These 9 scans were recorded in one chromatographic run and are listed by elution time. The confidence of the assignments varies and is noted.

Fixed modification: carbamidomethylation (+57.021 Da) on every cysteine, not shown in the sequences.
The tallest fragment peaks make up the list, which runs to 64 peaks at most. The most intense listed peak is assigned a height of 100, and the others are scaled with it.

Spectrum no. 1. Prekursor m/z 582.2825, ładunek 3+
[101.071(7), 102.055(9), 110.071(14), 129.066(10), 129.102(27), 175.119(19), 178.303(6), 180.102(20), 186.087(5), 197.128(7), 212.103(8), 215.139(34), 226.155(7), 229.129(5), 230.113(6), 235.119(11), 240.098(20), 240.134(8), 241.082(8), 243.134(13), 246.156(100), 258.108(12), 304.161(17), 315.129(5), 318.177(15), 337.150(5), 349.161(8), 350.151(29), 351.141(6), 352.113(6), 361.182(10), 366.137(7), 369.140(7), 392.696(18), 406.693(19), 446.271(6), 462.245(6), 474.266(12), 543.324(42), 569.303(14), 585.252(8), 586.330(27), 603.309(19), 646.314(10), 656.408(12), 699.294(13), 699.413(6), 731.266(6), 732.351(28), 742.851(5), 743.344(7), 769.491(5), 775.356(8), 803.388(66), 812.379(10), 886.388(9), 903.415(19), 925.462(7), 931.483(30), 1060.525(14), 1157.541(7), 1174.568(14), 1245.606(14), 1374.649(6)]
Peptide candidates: {"IEQEANEKAEEIDAR": "confident"}
From protein: Uncharacterized protein (O3P69_015884, A0AAW0T7W8) | Organism: Scylla paramamosain
Fragment ions: imm(Q) 101.071, imm(E) 102.055, y1 175.119, internal AN 186.087, a2 215.139, y2-NH3 229.129, internal EQ-CO 230.113, internal EQ-H2O 240.098, b2 243.134, y2 246.156, internal EQ 258.108, internal EAN 315.129, y3 361.182, y4 474.266, y5 603.309, y6 732.351, y13-H2O++ 742.851, y13-NH3++ 743.344, y7 803.388, y8 931.483, y9 1060.525, y10-NH3 1157.541, y10 1174.568, y11 1245.606, y12 1374.649

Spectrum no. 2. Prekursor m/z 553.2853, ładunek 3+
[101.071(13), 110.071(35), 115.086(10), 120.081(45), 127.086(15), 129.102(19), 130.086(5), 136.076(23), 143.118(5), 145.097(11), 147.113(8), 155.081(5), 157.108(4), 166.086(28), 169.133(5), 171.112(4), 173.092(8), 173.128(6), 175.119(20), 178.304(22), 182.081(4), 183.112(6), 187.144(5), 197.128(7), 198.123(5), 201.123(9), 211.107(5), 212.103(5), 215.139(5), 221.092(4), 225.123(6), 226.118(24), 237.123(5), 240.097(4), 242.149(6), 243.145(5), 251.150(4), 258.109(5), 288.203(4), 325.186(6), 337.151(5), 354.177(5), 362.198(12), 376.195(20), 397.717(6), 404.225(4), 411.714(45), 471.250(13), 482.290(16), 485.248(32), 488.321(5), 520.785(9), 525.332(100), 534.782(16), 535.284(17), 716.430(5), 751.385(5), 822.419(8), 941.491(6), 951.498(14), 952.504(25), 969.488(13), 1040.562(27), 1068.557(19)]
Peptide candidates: {"VSSRPSHAFVPQQAF": "fairly confident"}
From protein: Calcified cuticle protein CP19.0 (O3P69_013841, A0AAW0SQU2) | Organism: Scylla paramamosain
Fragment ions: imm(Q) 101.071, imm(H) 110.071, imm(F) 120.081, y1 166.086, y2 237.123, internal VPQ 325.186, internal PQQ 354.177, b7++ 376.195, b8++ 411.714, b9++ 485.248, b10++ 534.782, b10++ iso1 535.284, b7 751.385, b8 822.419, a9 941.491, b9 969.488, a10 1040.562, b10 1068.557

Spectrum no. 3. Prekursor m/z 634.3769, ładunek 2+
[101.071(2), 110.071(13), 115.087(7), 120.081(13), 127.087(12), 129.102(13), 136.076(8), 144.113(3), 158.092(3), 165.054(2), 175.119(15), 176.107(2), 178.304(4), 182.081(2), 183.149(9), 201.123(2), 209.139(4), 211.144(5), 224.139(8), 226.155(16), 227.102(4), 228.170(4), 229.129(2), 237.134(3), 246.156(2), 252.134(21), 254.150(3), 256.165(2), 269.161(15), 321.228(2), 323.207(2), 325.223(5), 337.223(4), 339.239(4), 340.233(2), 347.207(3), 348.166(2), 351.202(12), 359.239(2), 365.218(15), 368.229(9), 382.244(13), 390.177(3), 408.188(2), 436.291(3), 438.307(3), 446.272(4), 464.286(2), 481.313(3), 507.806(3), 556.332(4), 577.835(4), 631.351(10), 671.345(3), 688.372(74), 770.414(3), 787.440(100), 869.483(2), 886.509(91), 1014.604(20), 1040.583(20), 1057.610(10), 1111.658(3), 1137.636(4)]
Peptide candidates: {"LPK(+43.01)VVGGQSLAR": "leaning", "(+43.01)-LPKVVGGQSLAR": "doubtful"}
The peaks do not settle the modification site.
From protein: Delta(3,5)-Delta(2,4)-dienoyl-CoA isomerase, mitochondrial (O3P69_019422, A0AAW0SZT9) | Organism: Scylla paramamosain
Fragment ions (best match): imm(Q) 101.071, y1-NH3 158.092, y1 175.119, a2 183.149, internal SL 201.123, b2 211.144, y2-NH3 229.129, y2 246.156, internal VVG 256.165, internal PK(+43.01) 269.161, y3 359.239, b3-NH3 365.218, internal PK(+43.01)V 368.229, b3 382.244, y4 446.272, b4-NH3 464.286, b4 481.313, y11++ 577.835, y6 631.351, y7-NH3 671.345, y7 688.372, y8-NH3 770.414, y8 787.440, y9-NH3 869.483, y9 886.509, y10-NH3 1040.583, y10 1057.610, y11-NH3 1137.636

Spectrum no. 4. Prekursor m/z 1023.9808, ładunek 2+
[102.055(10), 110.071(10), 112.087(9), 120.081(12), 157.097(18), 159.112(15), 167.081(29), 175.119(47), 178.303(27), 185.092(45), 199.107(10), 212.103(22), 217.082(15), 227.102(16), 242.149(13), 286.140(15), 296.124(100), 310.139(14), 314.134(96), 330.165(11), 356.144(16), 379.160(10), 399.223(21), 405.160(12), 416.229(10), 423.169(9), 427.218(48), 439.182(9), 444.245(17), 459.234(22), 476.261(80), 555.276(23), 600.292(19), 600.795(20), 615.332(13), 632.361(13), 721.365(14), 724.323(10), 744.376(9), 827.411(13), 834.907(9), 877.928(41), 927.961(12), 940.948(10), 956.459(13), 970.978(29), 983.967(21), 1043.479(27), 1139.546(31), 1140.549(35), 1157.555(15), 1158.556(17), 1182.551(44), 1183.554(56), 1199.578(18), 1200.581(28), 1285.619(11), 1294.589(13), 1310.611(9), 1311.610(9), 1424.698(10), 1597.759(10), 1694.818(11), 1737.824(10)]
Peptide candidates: {"(+43.01)-SVPSELQPEEM(+15.99)ERPGFR": "doubtful"}
Fragment ions: imm(E) 102.055, imm(R-NH3) 112.087, imm(F) 120.081, y1 175.119, b2-H2O 212.103, y4-NH3 459.234, y4 476.261, y5-NH3 615.332, y5 632.361, y6-NH3 744.376, y10-CH4SO 1199.578

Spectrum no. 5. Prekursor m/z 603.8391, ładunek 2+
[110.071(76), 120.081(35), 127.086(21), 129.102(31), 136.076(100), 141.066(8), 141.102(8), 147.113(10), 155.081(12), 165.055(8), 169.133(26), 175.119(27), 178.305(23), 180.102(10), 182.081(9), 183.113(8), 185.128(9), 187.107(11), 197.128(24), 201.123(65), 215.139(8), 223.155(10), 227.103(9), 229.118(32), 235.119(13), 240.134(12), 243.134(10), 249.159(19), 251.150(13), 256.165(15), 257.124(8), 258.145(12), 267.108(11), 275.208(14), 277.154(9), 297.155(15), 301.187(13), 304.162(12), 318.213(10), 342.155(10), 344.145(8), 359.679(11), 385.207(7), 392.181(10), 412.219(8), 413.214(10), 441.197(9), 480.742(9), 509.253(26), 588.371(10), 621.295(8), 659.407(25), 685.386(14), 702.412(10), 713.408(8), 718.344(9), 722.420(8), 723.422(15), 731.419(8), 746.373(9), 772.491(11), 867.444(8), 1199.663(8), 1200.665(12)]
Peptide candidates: {"DLYIAALEK(+43.01)K": "tentative"}
Fragment ions: y1-H2O 129.102, imm(Y) 136.076, y1 147.113, a2 201.123, b2 229.118, internal IAA 256.165, y2-NH3 301.187, y2 318.213, internal AALE 385.207, b3 392.181, y6-NH3 685.386, y6 702.412

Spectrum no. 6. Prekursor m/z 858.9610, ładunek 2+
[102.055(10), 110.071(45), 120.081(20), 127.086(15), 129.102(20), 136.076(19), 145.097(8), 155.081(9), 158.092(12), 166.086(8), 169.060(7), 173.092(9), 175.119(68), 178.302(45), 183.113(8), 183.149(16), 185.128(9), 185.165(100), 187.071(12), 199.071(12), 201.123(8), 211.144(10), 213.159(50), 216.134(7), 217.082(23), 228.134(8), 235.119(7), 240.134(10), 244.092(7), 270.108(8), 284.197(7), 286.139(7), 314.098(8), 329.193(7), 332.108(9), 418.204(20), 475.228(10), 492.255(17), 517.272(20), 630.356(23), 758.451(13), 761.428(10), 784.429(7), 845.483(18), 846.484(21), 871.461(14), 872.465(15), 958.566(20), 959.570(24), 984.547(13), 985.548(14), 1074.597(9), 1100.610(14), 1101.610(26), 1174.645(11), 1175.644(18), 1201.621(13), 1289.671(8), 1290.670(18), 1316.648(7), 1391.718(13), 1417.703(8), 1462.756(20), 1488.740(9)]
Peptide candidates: unknown

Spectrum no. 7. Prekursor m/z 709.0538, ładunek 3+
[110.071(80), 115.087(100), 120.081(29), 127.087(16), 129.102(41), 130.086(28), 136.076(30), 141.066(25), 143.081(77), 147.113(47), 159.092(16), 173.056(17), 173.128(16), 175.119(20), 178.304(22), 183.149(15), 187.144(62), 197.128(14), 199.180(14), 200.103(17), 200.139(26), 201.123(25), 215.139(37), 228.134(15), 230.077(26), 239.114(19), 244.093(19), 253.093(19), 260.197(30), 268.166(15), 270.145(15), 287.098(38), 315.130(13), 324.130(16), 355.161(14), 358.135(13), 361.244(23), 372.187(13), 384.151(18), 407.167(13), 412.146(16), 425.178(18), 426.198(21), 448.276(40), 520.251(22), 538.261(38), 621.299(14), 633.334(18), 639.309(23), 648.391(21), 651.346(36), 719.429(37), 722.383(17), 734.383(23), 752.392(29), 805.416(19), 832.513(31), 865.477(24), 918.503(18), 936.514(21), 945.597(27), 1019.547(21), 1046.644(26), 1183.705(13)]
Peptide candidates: {"AAGDNITIADHTLLATVSTIK": "confident"}
From protein: Uncharacterized protein (O3P69_015246, A0AAW0T4L7) | Organism: Scylla paramamosain
Fragment ions: imm(H) 110.071, a2 115.087, y1-H2O 129.102, y1-NH3 130.086, b2 143.081, y1 147.113, b3 200.103, internal AGD 244.093, y2 260.197, internal GDN 287.098, b4 315.130, internal ADH 324.130, internal AGDN 358.135, y3 361.244, b5-NH3 412.146, internal ADHT 425.178, y4 448.276, y6 648.391, y7 719.429, y8 832.513, y9 945.597, y10 1046.644, y11 1183.705

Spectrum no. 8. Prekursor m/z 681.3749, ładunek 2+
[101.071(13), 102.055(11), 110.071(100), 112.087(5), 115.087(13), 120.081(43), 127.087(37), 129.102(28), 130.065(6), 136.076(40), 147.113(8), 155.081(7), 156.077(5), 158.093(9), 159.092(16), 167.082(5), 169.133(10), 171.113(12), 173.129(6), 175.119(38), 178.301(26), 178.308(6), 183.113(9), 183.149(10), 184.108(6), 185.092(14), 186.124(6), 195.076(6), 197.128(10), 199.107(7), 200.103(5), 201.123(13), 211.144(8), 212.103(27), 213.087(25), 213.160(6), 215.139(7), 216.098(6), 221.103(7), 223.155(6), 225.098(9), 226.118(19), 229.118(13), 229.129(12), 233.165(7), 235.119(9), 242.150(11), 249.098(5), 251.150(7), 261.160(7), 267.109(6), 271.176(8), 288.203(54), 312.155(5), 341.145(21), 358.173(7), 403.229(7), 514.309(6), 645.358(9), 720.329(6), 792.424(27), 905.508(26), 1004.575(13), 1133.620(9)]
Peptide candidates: {"GK(+43.01)EVIFLEDLR": "leaning", "(+43.01)-GKEVIFLEDLR": "doubtful"}
The peaks do not settle the modification site.
From protein: CHK kinase-like domain-containing protein (O3P69_017779, A0AAW0SJG3) | Organism: Scylla paramamosain
Fragment ions (best match): imm(E) 102.055, imm(R-NH3) 112.087, imm(F) 120.081, y1-NH3 158.093, y1 175.119, b2-NH3 212.103, b2 229.129, y2-NH3 271.176, y2 288.203, b3-NH3 341.145, b3 358.173, y3 403.229, y5 645.358, y6 792.424, y7 905.508, y8 1004.575, y9 1133.620

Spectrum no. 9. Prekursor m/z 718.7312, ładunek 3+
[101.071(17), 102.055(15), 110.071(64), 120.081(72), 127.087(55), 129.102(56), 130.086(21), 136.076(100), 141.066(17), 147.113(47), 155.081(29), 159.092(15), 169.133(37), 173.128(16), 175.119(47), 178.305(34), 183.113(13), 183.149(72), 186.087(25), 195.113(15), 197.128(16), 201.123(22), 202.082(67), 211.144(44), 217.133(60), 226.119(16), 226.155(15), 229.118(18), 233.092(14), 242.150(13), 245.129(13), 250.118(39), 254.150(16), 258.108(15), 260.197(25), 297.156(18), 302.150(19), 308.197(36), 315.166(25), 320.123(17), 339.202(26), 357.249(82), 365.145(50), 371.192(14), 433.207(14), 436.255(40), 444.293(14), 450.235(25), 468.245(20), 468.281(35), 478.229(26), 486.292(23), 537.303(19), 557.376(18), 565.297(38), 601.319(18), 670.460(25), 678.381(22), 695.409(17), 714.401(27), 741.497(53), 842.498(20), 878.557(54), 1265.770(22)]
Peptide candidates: {"ANPFGPVYSATK(+43.01)HAIIGLVR": "doubtful"}
Fragment ions: imm(H) 110.071, imm(F) 120.081, imm(Y) 136.076, y1 175.119, b2 186.087, internal GPV 254.150, internal PFG 302.150, y4 444.293, y5 557.376, y6 670.460, y7 741.497, y8 878.557

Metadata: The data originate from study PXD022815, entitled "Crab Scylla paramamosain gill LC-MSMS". Sampled organism(s): Scylla paramamosain. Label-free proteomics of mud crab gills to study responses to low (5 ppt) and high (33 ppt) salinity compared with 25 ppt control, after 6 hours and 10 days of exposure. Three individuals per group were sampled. Gill proteins extracted with 8 M urea and sonication, cleaned up, separated by SDS-PAGE in five fractions, in-gel trypsin digestion, fractions pooled; C18 nanoLC with 194 min gradient on Orbitrap Fusion Lumos, DDA HCD; MaxQuant LFQ. Protease used: trypsin. Instrument: Orbitrap Fusion Lumos; fragmentation: HCD.